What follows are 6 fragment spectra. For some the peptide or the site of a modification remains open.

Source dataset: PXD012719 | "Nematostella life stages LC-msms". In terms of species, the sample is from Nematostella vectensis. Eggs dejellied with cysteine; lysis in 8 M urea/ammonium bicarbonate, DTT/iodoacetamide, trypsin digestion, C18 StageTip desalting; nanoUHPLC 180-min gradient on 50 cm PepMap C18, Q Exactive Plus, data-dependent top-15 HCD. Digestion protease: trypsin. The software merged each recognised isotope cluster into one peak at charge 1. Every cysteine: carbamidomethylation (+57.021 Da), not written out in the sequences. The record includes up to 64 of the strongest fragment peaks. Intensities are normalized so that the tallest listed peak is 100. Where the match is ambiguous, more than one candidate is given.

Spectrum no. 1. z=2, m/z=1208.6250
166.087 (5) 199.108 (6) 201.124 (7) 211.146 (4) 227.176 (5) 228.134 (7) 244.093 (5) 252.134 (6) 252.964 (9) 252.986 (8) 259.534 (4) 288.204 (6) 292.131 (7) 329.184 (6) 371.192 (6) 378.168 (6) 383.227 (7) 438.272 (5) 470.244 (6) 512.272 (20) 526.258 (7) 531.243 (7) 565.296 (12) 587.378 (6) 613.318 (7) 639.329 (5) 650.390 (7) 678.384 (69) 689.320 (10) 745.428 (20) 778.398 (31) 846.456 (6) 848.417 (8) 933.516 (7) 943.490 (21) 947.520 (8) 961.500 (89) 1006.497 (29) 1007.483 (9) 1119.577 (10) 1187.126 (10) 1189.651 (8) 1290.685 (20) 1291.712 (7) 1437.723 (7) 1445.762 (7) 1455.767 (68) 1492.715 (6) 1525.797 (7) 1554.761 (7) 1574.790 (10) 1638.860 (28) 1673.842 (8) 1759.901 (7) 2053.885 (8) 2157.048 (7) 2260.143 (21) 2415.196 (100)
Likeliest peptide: DTGKEGFLLPPEQIIPTALETF
Conf.: 0.85
Other contenders: something else 0.15
Mods: none
Elemental formula: C112H174N24O35
Monoisotopic mass: 2415.2573 Da
Share of listed intensity explained: 47%
Backbone bonds with an ion: 6 of 21
Neutral mass: 2415.235 Da
Residues the ladder does not order: D1-E5, G6-L8, P10-I14, P16-T21
Identified fragments:
166.087 (5)[y1] 199.108 (6)[unknown] 201.124 (7)[unknown] 211.146 (4)[unknown] 227.176 (5)[unknown] 228.134 (7)[unknown] 244.093 (5)[unknown] 252.134 (6)[unknown] 252.964 (9)[unknown] 252.986 (8)[unknown] 259.534 (4)[unknown] 288.204 (6)[unknown] 292.131 (7)[unknown] 329.184 (6)[unknown] 371.192 (6)[internal EQI] 378.168 (6)[y3-H2O] 383.227 (7)[internal IPTA] 438.272 (5)[unknown] 470.244 (6)[unknown] 512.272 (20)[internal PTALE] 526.258 (7)[unknown] 531.243 (7)[b5] 565.296 (12)[internal PPEQI] 587.378 (6)[unknown] 613.318 (7)[internal PTALET] 639.329 (5)[unknown] 650.390 (7)[unknown] 678.384 (69)[internal PPEQII] 689.320 (10)[unknown] 745.428 (20)[unknown] 778.398 (31)[y7] 846.456 (6)[unknown] 848.417 (8)[b8] 933.516 (7)[unknown] 943.490 (21)[b9-H2O] 947.520 (8)[unknown] 961.500 (89)[b9] 1006.497 (29)[unknown] 1007.483 (9)[unknown] 1119.577 (10)[unknown] 1187.126 (10)[unknown] 1189.651 (8)[unknown] 1290.685 (20)[unknown] 1291.712 (7)[unknown] 1437.723 (7)[unknown] 1445.762 (7)[unknown] 1455.767 (68)[y13] 1492.715 (6)[unknown] 1525.797 (7)[b14] 1554.761 (7)[unknown] 1574.790 (10)[unknown] 1638.860 (28)[b15] 1673.842 (8)[unknown] 1759.901 (7)[unknown] 2053.885 (8)[unknown] 2157.048 (7)[unknown] 2260.143 (21)[unknown] 2415.196 (100)[unknown]

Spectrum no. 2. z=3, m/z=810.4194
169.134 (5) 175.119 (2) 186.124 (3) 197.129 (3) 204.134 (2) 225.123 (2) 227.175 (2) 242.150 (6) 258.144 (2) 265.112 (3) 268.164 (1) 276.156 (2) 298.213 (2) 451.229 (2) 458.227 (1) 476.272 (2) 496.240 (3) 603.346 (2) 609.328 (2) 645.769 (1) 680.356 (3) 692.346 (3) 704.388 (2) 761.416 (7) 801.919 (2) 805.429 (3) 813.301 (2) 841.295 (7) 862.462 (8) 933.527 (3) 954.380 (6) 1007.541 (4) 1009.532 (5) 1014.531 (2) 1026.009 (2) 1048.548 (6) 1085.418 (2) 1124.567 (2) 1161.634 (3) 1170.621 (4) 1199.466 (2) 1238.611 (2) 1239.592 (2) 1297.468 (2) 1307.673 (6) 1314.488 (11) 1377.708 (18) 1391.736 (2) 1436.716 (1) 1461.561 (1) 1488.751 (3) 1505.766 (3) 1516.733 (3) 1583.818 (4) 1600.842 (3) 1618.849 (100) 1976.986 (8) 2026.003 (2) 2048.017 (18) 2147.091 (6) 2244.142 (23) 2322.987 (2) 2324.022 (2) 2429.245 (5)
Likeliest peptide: GKPVAGSMRPDQALNNLAIYEGK
Conf.: 0.75
Other contenders: something else 0.25
Neutral mass: 2428.236 Da
Identified fragments:
169.134 (5)[unknown] 175.119 (2)[unknown] 186.124 (3)[b2] 197.129 (3)[unknown] 204.134 (2)[y2] 225.123 (2)[unknown] 227.175 (2)[unknown] 242.150 (6)[unknown] 258.144 (2)[unknown] 265.112 (3)[unknown] 268.164 (1)[internal PVA] 276.156 (2)[unknown] 298.213 (2)[internal LAI] 451.229 (2)[unknown] 458.227 (1)[unknown] 476.272 (2)[unknown] 496.240 (3)[y4] 603.346 (2)[unknown] 609.328 (2)[y5] 645.769 (1)[unknown] 680.356 (3)[y6] 692.346 (3)[unknown] 704.388 (2)[unknown] 761.416 (7)[unknown] 801.919 (2)[unknown] 805.429 (3)[unknown] 813.301 (2)[unknown] 841.295 (7)[unknown] 862.462 (8)[unknown] 933.527 (3)[unknown] 954.380 (6)[unknown] 1007.541 (4)[unknown] 1009.532 (5)[unknown] 1014.531 (2)[unknown] 1026.009 (2)[unknown] 1048.548 (6)[unknown] 1085.418 (2)[unknown] 1124.567 (2)[unknown] 1161.634 (3)[unknown] 1170.621 (4)[unknown] 1199.466 (2)[unknown] 1238.611 (2)[unknown] 1239.592 (2)[unknown] 1297.468 (2)[unknown] 1307.673 (6)[unknown] 1314.488 (11)[unknown] 1377.708 (18)[unknown] 1391.736 (2)[unknown] 1436.716 (1)[unknown] 1461.561 (1)[unknown] 1488.751 (3)[unknown] 1505.766 (3)[b15-NH3] 1516.733 (3)[unknown] 1583.818 (4)[unknown] 1600.842 (3)[unknown] 1618.849 (100)[unknown] 1976.986 (8)[y18] 2026.003 (2)[unknown] 2048.017 (18)[y19] 2147.091 (6)[y20] 2244.142 (23)[y21] 2322.987 (2)[unknown] 2324.022 (2)[unknown] 2429.245 (5)[precursor]

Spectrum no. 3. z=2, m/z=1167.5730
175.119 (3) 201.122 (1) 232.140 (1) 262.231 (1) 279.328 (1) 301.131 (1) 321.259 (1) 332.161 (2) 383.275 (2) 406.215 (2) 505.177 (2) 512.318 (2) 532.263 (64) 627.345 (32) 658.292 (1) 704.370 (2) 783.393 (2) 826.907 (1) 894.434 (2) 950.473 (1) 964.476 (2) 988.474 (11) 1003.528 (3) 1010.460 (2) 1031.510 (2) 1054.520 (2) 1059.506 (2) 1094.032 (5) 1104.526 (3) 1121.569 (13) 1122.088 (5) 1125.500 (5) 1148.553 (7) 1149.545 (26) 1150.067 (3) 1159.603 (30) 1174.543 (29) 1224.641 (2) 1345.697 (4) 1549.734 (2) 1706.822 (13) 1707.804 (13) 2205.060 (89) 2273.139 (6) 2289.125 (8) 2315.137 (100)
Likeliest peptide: ILREDMTEADRGELGQICVK as its M+1 isotope
Conf.: 0.90
Other contenders: none
Mods: only the fixed ones
Elemental formula: C96H165N29O34S2
Monoisotopic mass: 2332.1515 Da
Share of listed intensity explained: 27%
Backbone bonds with an ion: 10 of 19
Neutral mass: 2333.131 Da (M+1 peak)
Residues the ladder does not order: I1-R3, M6-E8, G12-L14, G15-I17, C18-V19
Identified fragments:
175.119 (3)[unknown] 201.122 (1)[unknown] 232.140 (1)[unknown] 262.231 (1)[unknown] 279.328 (1)[unknown] 301.131 (1)[unknown] 321.259 (1)[unknown] 332.161 (2)[unknown] 383.275 (2)[b3] 406.215 (2)[y3] 505.177 (2)[unknown] 512.318 (2)[b4] 532.263 (64)[unknown] 627.345 (32)[b5] 658.292 (1)[unknown] 704.370 (2)[y6] 783.393 (2)[unknown] 826.907 (1)[unknown] 894.434 (2)[unknown] 950.473 (1)[unknown] 964.476 (2)[b17++] 988.474 (11)[b8] 1003.528 (3)[y9] 1010.460 (2)[unknown] 1031.510 (2)[unknown] 1054.520 (2)[unknown] 1059.506 (2)[b9] 1094.032 (5)[b19++] 1104.526 (3)[unknown] 1121.569 (13)[unknown] 1122.088 (5)[unknown] 1125.500 (5)[unknown] 1148.553 (7)[unknown] 1149.545 (26)[unknown] 1150.067 (3)[unknown] 1159.603 (30)[y10] 1174.543 (29)[b10] 1224.641 (2)[unknown] 1345.697 (4)[y12] 1549.734 (2)[unknown] 1706.822 (13)[y15] 1707.804 (13)[unknown] 2205.060 (89)[unknown] 2273.139 (6)[unknown] 2289.125 (8)[unknown] 2315.137 (100)[unknown]

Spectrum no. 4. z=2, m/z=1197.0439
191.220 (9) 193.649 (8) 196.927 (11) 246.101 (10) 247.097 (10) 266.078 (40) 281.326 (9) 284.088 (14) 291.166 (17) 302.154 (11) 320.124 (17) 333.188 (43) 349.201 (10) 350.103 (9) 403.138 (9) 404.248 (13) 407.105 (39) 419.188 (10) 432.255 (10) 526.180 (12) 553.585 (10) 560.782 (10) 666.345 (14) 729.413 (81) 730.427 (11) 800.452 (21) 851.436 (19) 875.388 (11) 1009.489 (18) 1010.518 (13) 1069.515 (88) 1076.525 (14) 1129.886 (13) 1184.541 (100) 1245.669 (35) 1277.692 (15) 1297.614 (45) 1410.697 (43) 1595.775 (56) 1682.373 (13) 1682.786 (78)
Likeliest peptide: MCDFGVSGQLIDSMANSFVGTR as its M+1 isotope
Conf.: 0.99
Other contenders: none
Mods: only the fixed ones
Elemental formula: C100H158N28O34S3
Monoisotopic mass: 2391.0657 Da
Share of listed intensity explained: 55%
Backbone bonds with an ion: 11 of 21
Neutral mass: 2392.073 Da (M+1 peak)
Residues the ladder does not order: M1-D3, F4-V6, G8-Q9, S13-M14, A15-N16, S17-F18, G20-R22
Identified fragments:
191.220 (9)[unknown] 193.649 (8)[unknown] 196.927 (11)[unknown] 246.101 (10)[unknown] 247.097 (10)[unknown] 266.078 (40)[unknown] 281.326 (9)[unknown] 284.088 (14)[unknown] 291.166 (17)[unknown] 302.154 (11)[unknown] 320.124 (17)[internal DFG] 333.188 (43)[y3] 349.201 (10)[unknown] 350.103 (9)[unknown] 403.138 (9)[unknown] 404.248 (13)[unknown] 407.105 (39)[b3] 419.188 (10)[internal DFGV] 432.255 (10)[y4] 526.180 (12)[unknown] 553.585 (10)[unknown] 560.782 (10)[unknown] 666.345 (14)[y6] 729.413 (81)[unknown] 730.427 (11)[unknown] 800.452 (21)[unknown] 851.436 (19)[y8] 875.388 (11)[unknown] 1009.489 (18)[unknown] 1010.518 (13)[unknown] 1069.515 (88)[y10] 1076.525 (14)[unknown] 1129.886 (13)[unknown] 1184.541 (100)[y11] 1245.669 (35)[unknown] 1277.692 (15)[unknown] 1297.614 (45)[y12] 1410.697 (43)[y13] 1595.775 (56)[y15] 1682.373 (13)[unknown] 1682.786 (78)[y16]

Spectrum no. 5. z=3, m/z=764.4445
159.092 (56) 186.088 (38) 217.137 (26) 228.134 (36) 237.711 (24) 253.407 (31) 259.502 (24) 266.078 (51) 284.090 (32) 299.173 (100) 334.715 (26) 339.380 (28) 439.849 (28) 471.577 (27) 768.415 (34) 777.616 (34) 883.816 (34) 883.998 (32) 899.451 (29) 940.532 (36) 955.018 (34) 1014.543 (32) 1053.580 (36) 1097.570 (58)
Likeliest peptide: IGQLIVETLLLLSEKLGCYK as its M+1 isotope
Conf.: 0.60
Other contenders: something else 0.40
Neutral mass: 2290.312 Da (M+1 peak)
Identified fragments:
159.092 (56)[unknown] 186.088 (38)[unknown] 217.137 (26)[unknown] 228.134 (36)[unknown] 237.711 (24)[unknown] 253.407 (31)[unknown] 259.502 (24)[unknown] 266.078 (51)[unknown] 284.090 (32)[unknown] 299.173 (100)[b3] 334.715 (26)[unknown] 339.380 (28)[unknown] 439.849 (28)[unknown] 471.577 (27)[unknown] 768.415 (34)[y6] 777.616 (34)[unknown] 883.816 (34)[unknown] 883.998 (32)[unknown] 899.451 (29)[unknown] 940.532 (36)[unknown] 955.018 (34)[unknown] 1014.543 (32)[unknown] 1053.580 (36)[unknown] 1097.570 (58)[y9]

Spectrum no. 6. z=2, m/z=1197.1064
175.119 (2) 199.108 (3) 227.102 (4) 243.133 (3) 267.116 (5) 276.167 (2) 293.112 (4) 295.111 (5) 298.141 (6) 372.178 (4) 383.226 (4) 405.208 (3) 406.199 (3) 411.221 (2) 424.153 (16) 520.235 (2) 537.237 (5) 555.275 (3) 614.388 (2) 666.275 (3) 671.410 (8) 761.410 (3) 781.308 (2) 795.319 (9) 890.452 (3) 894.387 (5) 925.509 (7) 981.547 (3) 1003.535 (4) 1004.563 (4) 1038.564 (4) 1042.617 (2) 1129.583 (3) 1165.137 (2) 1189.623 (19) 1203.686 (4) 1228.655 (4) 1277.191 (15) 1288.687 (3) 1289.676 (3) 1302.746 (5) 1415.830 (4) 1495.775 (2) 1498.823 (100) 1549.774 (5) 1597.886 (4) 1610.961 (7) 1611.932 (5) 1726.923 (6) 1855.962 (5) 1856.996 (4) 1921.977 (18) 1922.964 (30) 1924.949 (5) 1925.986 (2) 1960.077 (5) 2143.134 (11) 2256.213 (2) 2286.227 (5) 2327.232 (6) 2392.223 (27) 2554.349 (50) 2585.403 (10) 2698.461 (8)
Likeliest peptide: MYEIEEVPLVWIELKDETR as its M+1 isotope
Conf.: 0.99
Other contenders: none
Mods: none
Elemental formula: C109H170N24O34S
Monoisotopic mass: 2391.2032 Da
Share of listed intensity explained: 41%
Backbone bonds with an ion: 15 of 18
Neutral mass: 2392.198 Da (M+1 peak)
Residues the ladder does not order: M1-Y2, P8-L9, L14-K15
Identified fragments:
175.119 (2)[y1] 199.108 (3)[unknown] 227.102 (4)[unknown] 243.133 (3)[unknown] 267.116 (5)[a2] 276.167 (2)[y2] 293.112 (4)[unknown] 295.111 (5)[b2] 298.141 (6)[unknown] 372.178 (4)[internal EIE] 383.226 (4)[unknown] 405.208 (3)[y3] 406.199 (3)[internal YEI] 411.221 (2)[unknown] 424.153 (16)[b3] 520.235 (2)[y4] 537.237 (5)[b4] 555.275 (3)[unknown] 614.388 (2)[unknown] 666.275 (3)[b5] 671.410 (8)[unknown] 761.410 (3)[y6] 781.308 (2)[unknown] 795.319 (9)[b6] 890.452 (3)[y7] 894.387 (5)[b7] 925.509 (7)[unknown] 981.547 (3)[unknown] 1003.535 (4)[y8] 1004.563 (4)[unknown] 1038.564 (4)[unknown] 1042.617 (2)[unknown] 1129.583 (3)[unknown] 1165.137 (2)[unknown] 1189.623 (19)[y9] 1203.686 (4)[unknown] 1228.655 (4)[unknown] 1277.191 (15)[unknown] 1288.687 (3)[y10] 1289.676 (3)[unknown] 1302.746 (5)[unknown] 1415.830 (4)[unknown] 1495.775 (2)[unknown] 1498.823 (100)[y12] 1549.774 (5)[unknown] 1597.886 (4)[y13] 1610.961 (7)[unknown] 1611.932 (5)[unknown] 1726.923 (6)[y14] 1855.962 (5)[y15] 1856.996 (4)[unknown] 1921.977 (18)[unknown] 1922.964 (30)[unknown] 1924.949 (5)[unknown] 1925.986 (2)[unknown] 1960.077 (5)[unknown] 2143.134 (11)[unknown] 2256.213 (2)[unknown] 2286.227 (5)[unknown] 2327.232 (6)[unknown] 2392.223 (27)[unknown] 2554.349 (50)[unknown] 2585.403 (10)[unknown] 2698.461 (8)[unknown]